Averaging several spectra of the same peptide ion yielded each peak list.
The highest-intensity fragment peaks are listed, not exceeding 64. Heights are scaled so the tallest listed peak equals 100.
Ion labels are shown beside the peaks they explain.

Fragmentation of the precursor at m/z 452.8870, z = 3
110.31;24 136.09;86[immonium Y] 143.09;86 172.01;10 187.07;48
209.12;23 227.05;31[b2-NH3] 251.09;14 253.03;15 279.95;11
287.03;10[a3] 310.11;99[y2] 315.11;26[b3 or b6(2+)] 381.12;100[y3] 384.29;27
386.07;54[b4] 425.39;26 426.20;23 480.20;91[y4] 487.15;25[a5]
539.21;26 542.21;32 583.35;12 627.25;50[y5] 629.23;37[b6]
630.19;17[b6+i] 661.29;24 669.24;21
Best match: KDAAENTM[Oxidation]VAYK, probability 0.99
Mods: oxidation on M8; Explained intensity: 60%; Bonds covered: 6 of 11

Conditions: Organism of origin: Zea mays. Fragmentation was carried out by HCD. Fragments were measured at unit resolution, so match them within 0.5 m/z.